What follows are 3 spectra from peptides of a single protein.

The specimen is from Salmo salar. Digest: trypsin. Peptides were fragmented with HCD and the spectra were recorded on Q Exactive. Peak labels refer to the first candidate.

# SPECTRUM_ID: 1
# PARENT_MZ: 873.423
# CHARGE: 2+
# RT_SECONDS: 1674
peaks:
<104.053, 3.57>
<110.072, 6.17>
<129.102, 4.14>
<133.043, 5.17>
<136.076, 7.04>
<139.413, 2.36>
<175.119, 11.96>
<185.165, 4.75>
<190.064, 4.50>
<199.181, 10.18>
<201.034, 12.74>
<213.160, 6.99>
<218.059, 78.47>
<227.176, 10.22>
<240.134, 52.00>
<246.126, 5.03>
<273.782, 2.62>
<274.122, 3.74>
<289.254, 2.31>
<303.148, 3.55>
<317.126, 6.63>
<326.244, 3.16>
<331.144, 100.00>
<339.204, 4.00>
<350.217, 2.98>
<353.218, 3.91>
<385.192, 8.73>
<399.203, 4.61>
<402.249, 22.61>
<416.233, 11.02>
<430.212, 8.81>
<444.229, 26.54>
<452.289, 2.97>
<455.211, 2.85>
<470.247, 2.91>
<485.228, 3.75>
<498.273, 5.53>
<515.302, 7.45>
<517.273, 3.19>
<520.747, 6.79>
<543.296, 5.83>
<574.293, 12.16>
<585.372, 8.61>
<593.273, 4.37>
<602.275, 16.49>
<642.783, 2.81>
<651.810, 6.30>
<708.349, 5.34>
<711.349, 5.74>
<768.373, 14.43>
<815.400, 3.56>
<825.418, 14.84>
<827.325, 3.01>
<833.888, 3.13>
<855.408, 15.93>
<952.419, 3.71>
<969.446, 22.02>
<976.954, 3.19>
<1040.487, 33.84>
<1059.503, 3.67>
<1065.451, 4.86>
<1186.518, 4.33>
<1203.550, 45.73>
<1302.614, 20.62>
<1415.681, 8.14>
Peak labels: 175.119 is y1 +R | 402.249 is y3 +NL | 517.273 is y4 +D | 574.293 is y5 +G | 711.349 is y6 +H | 768.373 is y7 +G | 855.408 is y8 +S | 969.446 is y9 +N | 485.228 is y9^2 | 1040.487 is y10 +A | 520.747 is y10^2 | 1203.550 is y11 +Y | 602.275 is y11^2 | 1302.614 is y12 +V | 651.810 is y12^2 | 708.349 is y13^2 +L | 218.059 is b2 +GC[Carbamidomethyl] | 331.144 is b3 +L | 444.229 is b4 +L | 543.296 is b5 +V | 952.419 is y9-NH3 | 1186.518 is y11-NH3 | 593.273 is y11-H2O^2 | 190.064 is a2 | 303.148 is a3 | 416.233 is a4 | 515.302 is a5 | 185.165 is int. LV-CO | 199.181 is int. LL-CO | 213.160 is int. LV | 227.176 is int. LL | 246.126 is int. C[Carbamidomethyl]L-CO | 274.122 is int. C[Carbamidomethyl]L | 326.244 is int. LLV | 110.072 is imm H | 133.043 is imm C(cam) | 136.076 is imm Y
Call: GC[Carbamidomethyl]LLVYANSGHGDNLR, probability 99%

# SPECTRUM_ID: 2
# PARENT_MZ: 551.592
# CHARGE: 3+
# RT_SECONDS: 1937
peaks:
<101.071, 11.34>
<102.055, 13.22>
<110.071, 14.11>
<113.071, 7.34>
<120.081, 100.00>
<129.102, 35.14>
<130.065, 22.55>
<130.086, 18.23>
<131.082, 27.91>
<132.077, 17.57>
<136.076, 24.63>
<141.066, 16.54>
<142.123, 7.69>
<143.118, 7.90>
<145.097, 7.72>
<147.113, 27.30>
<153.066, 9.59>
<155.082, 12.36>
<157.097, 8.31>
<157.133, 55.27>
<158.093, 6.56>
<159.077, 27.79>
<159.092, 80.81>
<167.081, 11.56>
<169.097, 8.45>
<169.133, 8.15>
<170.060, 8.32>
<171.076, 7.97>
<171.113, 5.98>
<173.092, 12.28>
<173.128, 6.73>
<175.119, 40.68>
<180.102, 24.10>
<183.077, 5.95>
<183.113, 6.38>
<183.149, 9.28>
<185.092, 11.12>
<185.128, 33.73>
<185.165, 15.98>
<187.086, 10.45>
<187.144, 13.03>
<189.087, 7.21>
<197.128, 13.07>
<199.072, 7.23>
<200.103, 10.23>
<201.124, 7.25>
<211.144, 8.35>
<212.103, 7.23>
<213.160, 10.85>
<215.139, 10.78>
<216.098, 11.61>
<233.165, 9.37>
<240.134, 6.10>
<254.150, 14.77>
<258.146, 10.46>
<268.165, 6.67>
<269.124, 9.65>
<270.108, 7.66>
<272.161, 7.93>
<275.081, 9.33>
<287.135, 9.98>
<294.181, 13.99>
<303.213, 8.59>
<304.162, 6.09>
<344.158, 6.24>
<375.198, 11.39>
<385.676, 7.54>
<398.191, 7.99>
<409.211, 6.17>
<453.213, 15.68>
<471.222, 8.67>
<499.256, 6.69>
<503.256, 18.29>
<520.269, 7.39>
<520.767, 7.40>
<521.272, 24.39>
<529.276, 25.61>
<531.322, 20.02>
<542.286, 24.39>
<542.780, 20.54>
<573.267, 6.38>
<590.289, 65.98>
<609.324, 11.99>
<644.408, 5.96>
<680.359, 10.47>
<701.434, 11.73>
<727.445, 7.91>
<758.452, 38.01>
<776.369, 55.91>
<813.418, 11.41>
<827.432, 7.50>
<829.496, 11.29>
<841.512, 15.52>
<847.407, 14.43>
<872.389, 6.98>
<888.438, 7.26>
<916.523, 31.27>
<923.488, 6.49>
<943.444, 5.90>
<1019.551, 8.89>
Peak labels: 175.119 is y1 +R | 304.162 is y2 +E | 375.198 is y3 +A | 503.256 is y4 +Q | 590.289 is y5 +S | 776.369 is y6 +W | 847.407 is y7 +A | 200.103 is b2 +QA | 287.135 is b3 +S | 471.222 is b5 +PS | 158.093 is y1-NH3 | 573.267 is y5-NH3 | 183.077 is b2-NH3 | 269.124 is b3-H2O | 270.108 is b3-NH3 | 453.213 is b5-H2O | 101.071 is a1 | 102.055 is imm E | 120.081 is imm F | 159.092 is imm W
Call: QASPSFSTAWSQAER, probability 99%

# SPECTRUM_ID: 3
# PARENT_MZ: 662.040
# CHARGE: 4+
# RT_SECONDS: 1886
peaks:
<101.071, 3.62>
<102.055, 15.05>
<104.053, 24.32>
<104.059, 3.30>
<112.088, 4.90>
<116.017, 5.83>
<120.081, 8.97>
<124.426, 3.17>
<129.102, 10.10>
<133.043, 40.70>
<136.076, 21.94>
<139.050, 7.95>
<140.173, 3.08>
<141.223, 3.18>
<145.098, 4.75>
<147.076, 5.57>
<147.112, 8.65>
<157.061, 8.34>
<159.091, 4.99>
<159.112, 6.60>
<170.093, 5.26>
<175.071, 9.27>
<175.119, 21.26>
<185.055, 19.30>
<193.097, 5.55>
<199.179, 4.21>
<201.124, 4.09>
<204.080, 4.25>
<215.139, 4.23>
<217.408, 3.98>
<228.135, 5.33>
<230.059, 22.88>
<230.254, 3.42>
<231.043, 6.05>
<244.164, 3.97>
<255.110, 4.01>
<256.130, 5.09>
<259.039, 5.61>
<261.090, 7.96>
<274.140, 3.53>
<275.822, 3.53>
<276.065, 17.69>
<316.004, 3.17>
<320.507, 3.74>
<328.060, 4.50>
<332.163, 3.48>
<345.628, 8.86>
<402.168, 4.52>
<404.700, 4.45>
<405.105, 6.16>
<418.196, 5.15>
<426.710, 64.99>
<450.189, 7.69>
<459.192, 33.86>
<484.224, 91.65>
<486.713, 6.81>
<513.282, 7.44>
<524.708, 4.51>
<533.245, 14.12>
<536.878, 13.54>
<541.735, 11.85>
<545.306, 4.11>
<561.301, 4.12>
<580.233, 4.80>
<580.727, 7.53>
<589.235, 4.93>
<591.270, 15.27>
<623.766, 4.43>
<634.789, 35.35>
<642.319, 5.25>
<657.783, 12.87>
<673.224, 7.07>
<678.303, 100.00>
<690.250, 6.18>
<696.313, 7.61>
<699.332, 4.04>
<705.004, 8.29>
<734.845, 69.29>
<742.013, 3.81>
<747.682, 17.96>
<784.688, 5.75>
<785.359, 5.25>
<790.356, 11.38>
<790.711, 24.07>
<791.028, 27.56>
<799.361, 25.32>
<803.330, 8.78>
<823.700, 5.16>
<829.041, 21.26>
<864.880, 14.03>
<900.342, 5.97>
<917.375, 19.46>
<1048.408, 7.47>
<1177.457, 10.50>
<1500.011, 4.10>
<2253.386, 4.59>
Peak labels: 175.119 is y1 +R | 533.245 is y4 +PTC[Carbamidomethyl] | 696.313 is y5 +Y | 426.710 is y6^2 +R | 484.224 is y7^2 +D | 541.735 is y8^2 +D | 591.270 is y9^2 +V | 634.789 is y10^2 +S | 678.303 is y11^2 +S | 734.845 is y12^2 +L | 799.361 is y13^2 +E | 864.880 is y14^2 +M | 747.682 is y18^3 | 829.041 is y20^3 +DE | 276.065 is b2 +C[Carbamidomethyl]D | 405.105 is b3 +E | 690.250 is b5 +ER | 345.628 is b5^2 | 803.330 is b6 +L | 402.168 is b6^2 | 917.375 is b7 +N | 459.192 is b7^2 | 1048.408 is b8 +M | 524.708 is b8^2 | 1177.457 is b9 +E | 589.235 is b9^2 | 418.196 is y6-NH3^2 | 790.356 is y13-H2O^2 | 673.224 is b5-NH3 | 900.342 is b7-NH3 | 450.189 is b7-H2O^2 | 580.233 is b9-H2O^2 | 580.727 is b9-NH3^2 | 133.043 is a1 | 657.783 is prec-NH3^4 | 147.076 is int. SS-CO | 157.061 is int. SS-H2O | 175.071 is int. SS | 201.124 is int. LS | 228.135 is int. LN | 256.130 is int. SSV-H2O | 261.090 is int. ME | 274.140 is int. SSV | 102.055 is imm E | 104.053 is imm M | 112.088 is imm R-NH3 | 136.076 is imm Y
Call: C[Carbamidomethyl]DEERLNMELSSVDDRYPTC[Carbamidomethyl]R, probability 99%

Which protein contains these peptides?
NAD(P)(+)--arginine ADP-ribosyltransferase (LOC106602776, A0A1S3RFN6).

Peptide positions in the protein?
CDEERLNMELSSVDDRYPTCR (27-47), QASPSFSTAWSQAER (65-79), GCLLVYANSGHGDNLR (158-173).

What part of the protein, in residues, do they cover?
Out of 272 residues, 52; that is 19%.